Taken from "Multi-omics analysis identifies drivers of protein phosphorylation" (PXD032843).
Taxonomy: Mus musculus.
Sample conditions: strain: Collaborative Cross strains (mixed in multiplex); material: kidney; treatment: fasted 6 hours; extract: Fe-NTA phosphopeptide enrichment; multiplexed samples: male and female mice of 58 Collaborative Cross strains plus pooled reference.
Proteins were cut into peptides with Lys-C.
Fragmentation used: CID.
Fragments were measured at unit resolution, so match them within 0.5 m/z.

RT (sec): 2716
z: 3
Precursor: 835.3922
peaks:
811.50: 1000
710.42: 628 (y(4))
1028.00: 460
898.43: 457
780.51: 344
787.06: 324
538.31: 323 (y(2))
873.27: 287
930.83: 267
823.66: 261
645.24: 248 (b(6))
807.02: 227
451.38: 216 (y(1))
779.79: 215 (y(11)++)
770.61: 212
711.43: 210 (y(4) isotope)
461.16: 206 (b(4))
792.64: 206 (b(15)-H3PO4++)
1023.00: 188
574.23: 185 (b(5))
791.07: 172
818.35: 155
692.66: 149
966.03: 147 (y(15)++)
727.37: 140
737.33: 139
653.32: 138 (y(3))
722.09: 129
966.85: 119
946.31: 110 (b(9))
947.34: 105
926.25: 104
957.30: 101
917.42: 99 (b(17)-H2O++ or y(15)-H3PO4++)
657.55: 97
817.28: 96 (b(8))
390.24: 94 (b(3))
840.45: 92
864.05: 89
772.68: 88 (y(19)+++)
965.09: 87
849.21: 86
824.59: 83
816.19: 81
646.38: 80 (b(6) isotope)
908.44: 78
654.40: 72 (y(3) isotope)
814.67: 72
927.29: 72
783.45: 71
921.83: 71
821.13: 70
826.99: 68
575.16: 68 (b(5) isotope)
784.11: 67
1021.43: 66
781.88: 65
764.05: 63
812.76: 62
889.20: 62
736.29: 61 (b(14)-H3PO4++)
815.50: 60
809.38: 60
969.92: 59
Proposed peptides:
1. [Acetyl]-M[Oxidation]EAALADGEPDRSS[Phospho]LLGDSK[TMTpro]: weak
2. [Acetyl]-M[Oxidation]EAALADGEPDRS[Phospho]SLLGDSK[TMTpro]: weak
Too few site-determining ions to place the modification firmly.
Source protein: Oxysterol-binding protein-related protein 8 (Osbpl8, B9EJ86)
Organism: Mus musculus